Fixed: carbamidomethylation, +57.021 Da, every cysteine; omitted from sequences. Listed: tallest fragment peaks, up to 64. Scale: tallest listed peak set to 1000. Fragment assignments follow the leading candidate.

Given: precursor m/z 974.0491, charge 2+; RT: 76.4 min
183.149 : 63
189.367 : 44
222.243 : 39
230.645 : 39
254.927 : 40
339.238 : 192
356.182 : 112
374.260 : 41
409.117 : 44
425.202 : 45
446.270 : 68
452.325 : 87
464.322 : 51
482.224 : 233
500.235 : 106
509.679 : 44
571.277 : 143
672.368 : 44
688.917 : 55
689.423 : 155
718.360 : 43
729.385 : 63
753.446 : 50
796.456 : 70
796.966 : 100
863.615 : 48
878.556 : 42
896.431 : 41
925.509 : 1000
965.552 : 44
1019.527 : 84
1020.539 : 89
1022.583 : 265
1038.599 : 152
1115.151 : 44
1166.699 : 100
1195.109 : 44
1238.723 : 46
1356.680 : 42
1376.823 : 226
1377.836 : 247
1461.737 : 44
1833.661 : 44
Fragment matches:
925.51: y(9)
1022.58: b(10)
1377.84: y(13) isotope
482.22: b(5)-18
1376.82: y(13)
339.24: internal PIK
1038.60: y(10)
571.28: b(6)
356.18: b(3)
500.24: b(5)
1166.70: y(11)
452.33: internal PIKI
796.46: y(16)^2+
446.27: y(4)
729.39: y(7)
688.92: y(13)^2+
425.20: b(4)-18
965.55: p-17^2+
672.37: y(6)
Likeliest peptide: [+27.9949]-VLDSGAPIKIPVGPETLGR [0.85]
Molecular formula: C87H147N23O27
Calculated monoisotopic mass: 1946.0837 Da
Matched intensity: 71%
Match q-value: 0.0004
Source protein: ATP synthase F(1) complex catalytic subunit beta, mitochondrial (Atp5f1b, P56480)
Protein positions: 125-143
Observed mass: 1946.084 Da
Residues the ladder does not order: V1-D3, S4-G5, P7-I8, P11-V12, P14-E15, T16-R19

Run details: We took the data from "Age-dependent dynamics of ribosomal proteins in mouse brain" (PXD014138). The specimen is from Mus musculus. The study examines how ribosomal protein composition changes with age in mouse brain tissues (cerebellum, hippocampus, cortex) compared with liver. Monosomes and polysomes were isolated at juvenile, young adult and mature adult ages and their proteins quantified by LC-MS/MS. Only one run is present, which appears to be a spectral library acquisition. Protease for the digest: trypsin. Source instrument: Orbitrap Fusion.